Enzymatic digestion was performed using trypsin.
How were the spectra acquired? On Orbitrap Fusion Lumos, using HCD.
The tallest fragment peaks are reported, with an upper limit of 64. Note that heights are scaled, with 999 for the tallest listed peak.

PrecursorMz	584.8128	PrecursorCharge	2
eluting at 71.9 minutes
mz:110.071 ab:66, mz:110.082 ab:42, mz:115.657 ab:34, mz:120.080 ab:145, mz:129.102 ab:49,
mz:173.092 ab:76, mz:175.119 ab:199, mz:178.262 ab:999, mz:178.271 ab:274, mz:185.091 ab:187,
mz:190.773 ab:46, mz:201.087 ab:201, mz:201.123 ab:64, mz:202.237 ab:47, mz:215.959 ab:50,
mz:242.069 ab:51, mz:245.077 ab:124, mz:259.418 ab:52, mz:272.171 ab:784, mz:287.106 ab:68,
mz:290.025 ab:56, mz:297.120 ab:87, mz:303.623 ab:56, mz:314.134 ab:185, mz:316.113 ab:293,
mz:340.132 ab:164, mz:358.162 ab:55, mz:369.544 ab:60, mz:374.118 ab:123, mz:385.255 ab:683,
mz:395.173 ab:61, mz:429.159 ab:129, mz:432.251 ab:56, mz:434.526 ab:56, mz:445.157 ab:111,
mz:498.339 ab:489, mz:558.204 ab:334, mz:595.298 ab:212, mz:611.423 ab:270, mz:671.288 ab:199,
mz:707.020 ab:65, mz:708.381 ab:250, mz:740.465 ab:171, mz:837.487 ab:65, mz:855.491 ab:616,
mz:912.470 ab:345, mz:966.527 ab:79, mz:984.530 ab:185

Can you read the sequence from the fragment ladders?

The precursor is at m/z 584.8128, its charge is 2+, and its neutral mass is 1167.611 Da.

y ions, from the C-terminus, starting at water plus a proton (19.018):
y1 175.119: +156.101 = R
y2 272.171: +97.052 = P
y3 385.255: +113.084 = L/I
y4 498.339: +113.084 = L/I
y5 611.423: +113.084 = L/I
y6 740.465: +129.042 = E
y7 855.491: +115.026 = D
y8 984.530: +129.039 = E
The whole peptide (MH+) lies 184.09 above the last y ion, matching possibly P + S (order not shown)

b ions in order from the N-terminus, measured from a proton (1.007):
b2 185.091: +184.084 = possibly P + S (order not shown)
b3 314.134: +129.043 = E
b4 429.159: +115.025 = D
b5 558.204: +129.045 = E
b6 671.288: +113.084 = L/I

Partial sequence: [184.084 Da]EDELLLPR. Each L may be isoleucine.

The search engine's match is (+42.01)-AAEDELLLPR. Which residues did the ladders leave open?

184.084 = (+42.01)-AA (calculated 184.085)
Total: 1167.614 Da calculated, 1167.611 Da from the precursor.

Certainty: near certain
Labelled peaks:
173.092	internal-AE-CO
175.119	y1
185.091	b2
201.087	internal-AE
245.077	internal-ED
272.171	y2
314.134	b3
316.113	internal-AED
358.162	internal-DEL
374.118	internal-EDE
385.255	y3
429.159	b4
445.157	internal-AEDE
498.339	y4
558.204	b5
611.423	y5
671.288	b6
740.465	y6
837.487	y7-H2O
855.491	y7
966.527	y8-H2O
984.530	y8